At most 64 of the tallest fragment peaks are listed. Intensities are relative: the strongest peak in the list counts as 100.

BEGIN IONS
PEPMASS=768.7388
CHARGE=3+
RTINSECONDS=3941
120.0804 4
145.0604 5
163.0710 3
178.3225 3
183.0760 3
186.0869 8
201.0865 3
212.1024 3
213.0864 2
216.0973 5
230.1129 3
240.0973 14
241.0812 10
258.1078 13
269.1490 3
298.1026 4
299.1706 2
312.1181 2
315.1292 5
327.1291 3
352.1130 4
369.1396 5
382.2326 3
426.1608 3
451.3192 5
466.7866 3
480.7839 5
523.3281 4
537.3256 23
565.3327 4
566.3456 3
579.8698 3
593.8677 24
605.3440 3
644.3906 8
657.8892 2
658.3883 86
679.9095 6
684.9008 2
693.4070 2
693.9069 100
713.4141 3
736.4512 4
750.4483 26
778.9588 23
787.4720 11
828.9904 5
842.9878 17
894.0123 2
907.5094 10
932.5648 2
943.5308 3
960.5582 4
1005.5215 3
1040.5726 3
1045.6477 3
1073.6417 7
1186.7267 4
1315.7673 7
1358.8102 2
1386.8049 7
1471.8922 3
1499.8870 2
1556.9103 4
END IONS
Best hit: (+304.21)-RTPMGLLLEALGQEQEAGS, 0.99
PTMs: a TMTpro tag on the N-terminus | Chemical formula: C92[13C]7H167N25[15N]2O33S | Calculated mass: 2303.2116 Da | Mass error: -7.4 ppm | Matched intensity: 78% | Cleavages seen: 10 of 18 | Source protein: PRA1 family protein 2 (PRAF2, O60831) | Protein's organism: Homo sapiens | Neutral mass: 2303.195 Da
Peak assignments: 163.0710: y2 | 960.5582: b6 | 480.7839: b6++ | 1073.6417: b7 | 537.3256: b7++ | 1186.7267: b8 | 593.8677: b8++ | 1315.7673: b9 | 658.3883: b9++ | 1386.8049: b10 | 693.9069: b10++ | 1499.8870: b11 | 750.4483: b11++ | 1556.9103: b12 | 778.9588: b12++ | 842.9878: b13++ | 907.5094: b14++ | 145.0604: y2-H2O | 216.0973: y3-H2O | 943.5308: b6-NH3 | 684.9008: b10-H2O++ | 932.5648: a6 | 1045.6477: a7 | 1358.8102: a10 | 1471.8922: a11 | 183.0760: internal-EA-H2O | 186.0869: internal-GQ | 201.0865: internal-EA | 230.1129: internal-QE-CO | 240.0973: internal-QE-H2O | 258.1078: internal-QE | 299.1706: internal-LGQ | 315.1292: internal-GQE

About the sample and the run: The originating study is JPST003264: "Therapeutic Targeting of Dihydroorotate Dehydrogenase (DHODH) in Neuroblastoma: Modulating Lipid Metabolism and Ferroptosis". Species: Homo sapiens. The sample: strain: SK-N-BE(2)C; material: cells; medium: DMEM with 10% fetal bovine serum; mixed conditions: Regorafenib vs DMSO vehicle, DHODH shRNA knockdown vs LacZ control; fraction: fraction 7. The digesting enzyme was trypsin. Acquisition: HCD on Orbitrap Fusion Lumos.